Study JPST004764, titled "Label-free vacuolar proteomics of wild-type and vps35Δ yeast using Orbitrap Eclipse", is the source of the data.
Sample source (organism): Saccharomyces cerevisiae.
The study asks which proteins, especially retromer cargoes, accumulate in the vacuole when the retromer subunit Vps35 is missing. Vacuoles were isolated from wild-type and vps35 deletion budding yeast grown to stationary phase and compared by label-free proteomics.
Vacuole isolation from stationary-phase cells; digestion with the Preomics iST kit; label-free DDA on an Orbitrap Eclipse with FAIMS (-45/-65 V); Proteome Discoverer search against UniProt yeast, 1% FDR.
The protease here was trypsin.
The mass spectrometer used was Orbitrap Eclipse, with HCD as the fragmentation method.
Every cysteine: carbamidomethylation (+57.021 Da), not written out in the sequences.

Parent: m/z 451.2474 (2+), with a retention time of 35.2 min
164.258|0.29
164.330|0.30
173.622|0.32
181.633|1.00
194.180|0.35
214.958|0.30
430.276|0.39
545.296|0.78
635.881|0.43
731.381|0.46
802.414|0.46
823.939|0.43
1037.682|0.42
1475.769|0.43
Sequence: VAWDALAR (confident, 99%)
Modifications: none
Molecular formula: C41H64N12O11
Error: -1.7 ppm
Cleavages seen: 4 of 7
Protein: V-type proton ATPase subunit H (VMA13, P41807)
Location: 25-32
Species: Saccharomyces cerevisiae
Precursor neutral mass: 900.480 Da
Specificity: one end was not made by the enzyme
Residues the ladder does not order: A5-R8
Marked peaks: {"y4": 430.28, "y5": 545.30, "y6": 731.38, "y7": 802.41}